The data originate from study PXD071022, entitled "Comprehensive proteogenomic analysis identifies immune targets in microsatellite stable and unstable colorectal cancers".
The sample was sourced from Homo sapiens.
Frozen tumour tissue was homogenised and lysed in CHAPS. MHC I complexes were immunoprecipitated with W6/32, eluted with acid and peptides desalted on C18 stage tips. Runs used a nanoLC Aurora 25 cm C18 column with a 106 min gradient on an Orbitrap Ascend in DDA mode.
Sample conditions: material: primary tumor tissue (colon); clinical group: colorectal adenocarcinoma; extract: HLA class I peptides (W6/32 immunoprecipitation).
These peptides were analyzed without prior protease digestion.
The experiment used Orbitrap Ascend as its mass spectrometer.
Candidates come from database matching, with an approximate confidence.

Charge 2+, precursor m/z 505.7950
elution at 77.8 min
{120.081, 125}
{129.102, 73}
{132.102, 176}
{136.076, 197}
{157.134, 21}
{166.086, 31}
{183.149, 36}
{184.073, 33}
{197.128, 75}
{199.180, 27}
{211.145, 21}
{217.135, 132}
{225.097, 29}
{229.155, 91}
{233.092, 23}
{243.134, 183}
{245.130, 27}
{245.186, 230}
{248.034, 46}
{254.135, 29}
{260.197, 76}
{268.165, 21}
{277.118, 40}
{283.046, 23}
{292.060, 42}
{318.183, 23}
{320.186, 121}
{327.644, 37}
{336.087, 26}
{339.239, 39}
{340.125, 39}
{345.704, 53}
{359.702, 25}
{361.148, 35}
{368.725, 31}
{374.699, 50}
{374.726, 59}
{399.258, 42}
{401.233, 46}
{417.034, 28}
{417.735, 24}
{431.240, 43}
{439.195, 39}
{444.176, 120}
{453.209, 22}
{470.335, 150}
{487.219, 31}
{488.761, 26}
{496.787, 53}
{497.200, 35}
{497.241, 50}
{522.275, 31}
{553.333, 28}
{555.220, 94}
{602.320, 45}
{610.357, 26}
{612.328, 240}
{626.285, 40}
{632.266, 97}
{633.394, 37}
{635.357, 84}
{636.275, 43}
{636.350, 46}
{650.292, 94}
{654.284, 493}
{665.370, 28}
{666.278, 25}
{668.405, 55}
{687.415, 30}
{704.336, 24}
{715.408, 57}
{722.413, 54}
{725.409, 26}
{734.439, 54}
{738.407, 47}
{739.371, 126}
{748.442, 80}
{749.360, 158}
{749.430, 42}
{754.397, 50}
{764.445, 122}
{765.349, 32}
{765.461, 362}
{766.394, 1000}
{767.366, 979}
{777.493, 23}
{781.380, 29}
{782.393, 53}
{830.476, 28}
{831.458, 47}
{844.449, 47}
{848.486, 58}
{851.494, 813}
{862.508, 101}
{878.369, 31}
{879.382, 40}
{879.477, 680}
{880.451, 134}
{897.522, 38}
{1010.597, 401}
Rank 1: MLRGPGPGLL
Conf.: 0.99
Alternatives: none in contention
PTMs: none
Formula: C45H79N13O11S
Precursor error: +1.2 ppm
Bonds covered: 6 of 9
Observed mass: 1009.575 Da
Stretches of unproven order: M1-L2, P5-G6, P7-G8
What each peak is: y1 at 132.102, a2 at 217.135, b2 at 245.130, y2 at 245.186, internal PGL at 268.165, b8-H2O^2 at 374.699, y4 at 399.258, b3 at 401.233, b9-H2O^2 at 431.240, parent-H2O^2 at 496.787, y6 at 553.333, y7 at 610.357, b6 at 612.328, a8 at 738.407, y8-NH3 at 749.430, b8 at 766.394, a9 at 851.494, y9-NH3 at 862.508, b9 at 879.477